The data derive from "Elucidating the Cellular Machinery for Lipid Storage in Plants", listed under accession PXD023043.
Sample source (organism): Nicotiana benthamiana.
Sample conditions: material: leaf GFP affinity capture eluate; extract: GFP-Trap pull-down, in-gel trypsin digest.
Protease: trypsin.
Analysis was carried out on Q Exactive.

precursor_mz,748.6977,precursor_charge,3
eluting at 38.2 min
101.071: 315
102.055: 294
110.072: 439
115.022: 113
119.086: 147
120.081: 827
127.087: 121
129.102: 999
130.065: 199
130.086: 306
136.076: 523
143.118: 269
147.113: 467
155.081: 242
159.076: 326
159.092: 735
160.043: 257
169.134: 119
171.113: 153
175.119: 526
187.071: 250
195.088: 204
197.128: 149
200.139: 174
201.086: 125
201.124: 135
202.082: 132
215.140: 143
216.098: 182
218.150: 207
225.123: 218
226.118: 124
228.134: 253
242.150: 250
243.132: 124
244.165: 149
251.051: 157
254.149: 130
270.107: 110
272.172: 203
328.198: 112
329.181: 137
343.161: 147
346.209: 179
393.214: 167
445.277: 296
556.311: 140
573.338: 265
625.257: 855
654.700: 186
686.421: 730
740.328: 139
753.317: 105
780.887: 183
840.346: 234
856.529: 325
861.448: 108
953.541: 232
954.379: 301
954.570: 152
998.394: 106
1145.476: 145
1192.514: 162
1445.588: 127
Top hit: DATEVTHEDFNEGIIQVQAK (firm)
Elemental formula: C96H150N26O36
Theoretical neutral mass: 2243.0706 Da
Cleavages seen: 10 of 19
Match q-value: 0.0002
Neutral mass: 2243.071 Da
Order taken from the database: D1-A2, T3-F10, N11-E12
Marked peaks: {"y1-H2O": 129.102, "F immonium": 120.081, "y6": 686.421, "y1": 147.113, "H immonium": 110.072, "a2": 159.076, "y8": 856.529, "Q immonium": 101.071, "y1-NH3": 130.086, "y4": 445.277, "E immonium": 102.055, "y5": 573.338, "b2": 187.071, "y2": 218.150, "y3": 346.209, "y2-H2O": 200.139, "b10": 1145.476, "y5-NH3": 556.311, "y3-NH3": 329.181, "y2-NH3": 201.124, "b13": 1445.588, "y3-H2O": 328.198, "b3-H2O": 270.107}